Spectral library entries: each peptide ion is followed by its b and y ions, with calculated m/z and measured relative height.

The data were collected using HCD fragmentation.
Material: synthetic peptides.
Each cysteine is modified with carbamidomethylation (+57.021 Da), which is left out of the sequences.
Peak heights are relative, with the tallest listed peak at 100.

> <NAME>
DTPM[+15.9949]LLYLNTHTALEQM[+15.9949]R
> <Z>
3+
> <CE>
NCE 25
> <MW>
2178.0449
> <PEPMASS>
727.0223
idx,Ion m/z,RA,Ion
1,217.0819,25,b2
2,574.2542,8,b5
3,579.2555,8,y4
4,608.7906,17,y10++
5,665.3326,33,y11++
6,687.3382,8,b6
7,692.3396,17,y5
8,746.8643,100,y12++
9,763.3767,17,y6
10,803.4063,92,y13++
11,859.9484,75,y14++
12,864.4244,17,y7
13,933.4661,33,y15++
14,981.9924,83,y16++

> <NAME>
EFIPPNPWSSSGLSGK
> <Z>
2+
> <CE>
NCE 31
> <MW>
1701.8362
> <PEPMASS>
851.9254
idx,Ion m/z,RA,Ion
1,147.1128,1,y1
2,204.1343,2,y2
3,277.1183,15,b2
4,291.1663,4,y3
5,461.2718,1,y5
6,503.2536,2,y10++
7,548.3038,2,y6
8,560.2751,2,y11++
9,608.8015,4,y12++
10,635.3359,2,y7
11,657.3279,100,y13++
12,722.3679,4,y8
13,908.4472,1,y9
14,1005.5000,14,y10
15,1119.5430,3,y11
16,1216.5957,8,y12
17,1313.6484,20,y13

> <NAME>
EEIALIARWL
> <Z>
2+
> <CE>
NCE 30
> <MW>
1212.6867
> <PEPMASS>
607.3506
idx,Ion m/z,RA,Ion
1,132.1019,4,y1
2,259.0925,62,b2
3,318.1812,4,y2
4,372.1765,20,b3
5,443.2137,24,b4
6,474.2823,15,y3
7,545.3195,71,y4
8,556.2977,8,b5
9,658.4035,100,y5
10,771.4875,70,y6
11,842.5247,83,y7
12,896.5200,9,b8
13,955.6088,27,y8
14,1082.5994,3,b9

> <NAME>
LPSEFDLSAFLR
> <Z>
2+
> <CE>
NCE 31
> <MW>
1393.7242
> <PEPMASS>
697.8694
idx,Ion m/z,RA,Ion
1,175.1190,25,y1
2,211.1441,22,b2
3,288.2030,6,y2
4,298.1761,7,b3
5,427.2187,9,b4
6,435.2714,8,y3
7,506.3085,15,y4
8,593.3406,34,y5
9,641.3273,100,y11++
10,689.3141,5,b6
11,706.4246,38,y6
12,821.4516,51,y7
13,968.5200,62,y8
14,1097.5626,37,y9
15,1184.5946,96,y10
16,1281.6473,20,y11

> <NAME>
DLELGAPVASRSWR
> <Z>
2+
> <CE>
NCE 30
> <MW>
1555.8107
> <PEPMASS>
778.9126
idx,Ion m/z,RA,Ion
1,175.1190,10,y1
2,229.1183,11,b2
3,358.1609,17,b3
4,361.1983,2,y2
5,448.2303,4,y3
6,471.2449,6,b4
7,479.7645,10,y8++
8,515.2831,3,y9++
9,528.2664,5,b5
10,543.7938,5,y10++
11,599.3035,5,b6
12,600.3358,32,y11++
13,664.8571,8,y12++
14,691.3634,1,y5
15,721.3992,100,y13++
16,762.4006,1,y6
17,958.5217,12,y8
18,1029.5588,2,y9
19,1086.5803,7,y10
20,1109.5950,1,b11
21,1196.6270,1,b12
22,1199.6643,2,y11
23,1382.7063,4,b13

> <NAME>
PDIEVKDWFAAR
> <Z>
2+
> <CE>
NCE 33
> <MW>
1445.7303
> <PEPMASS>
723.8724
idx,Ion m/z,RA,Ion
1,175.1190,13,y1
2,213.0870,100,b2
3,246.1561,5,y2
4,317.1932,7,y3
5,326.1711,36,b3
6,447.2350,8,y7++
7,455.2137,60,b4
8,464.2616,13,y4
9,496.7693,11,y8++
10,554.2820,14,b5
11,561.2905,4,y9++
12,617.8326,35,y10++
13,650.3409,66,y5
14,675.3461,18,y11++
15,682.3770,1,b6
16,765.3679,64,y6
17,797.4039,6,b7
18,893.4628,89,y7
19,992.5312,63,y8
20,1121.5739,49,y9
21,1234.6578,12,y10
22,1349.6848,9,y11

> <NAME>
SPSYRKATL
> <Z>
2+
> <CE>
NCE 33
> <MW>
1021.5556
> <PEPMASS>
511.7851
idx,Ion m/z,RA,Ion
1,132.1019,6,y1
2,185.0921,30,b2
3,233.1496,23,y2
4,272.1241,6,b3
5,360.1954,1,b6++
6,376.2267,2,y6++
7,395.7140,11,b7++
8,419.7427,17,y7++
9,446.2378,24,b8++
10,468.2691,94,y8++
11,588.3828,7,y5
12,591.2885,4,b5
13,719.3835,12,b6
14,751.4461,27,y6
15,790.4206,19,b7
16,838.4781,100,y7
17,891.4683,4,b8
18,935.5309,11,y8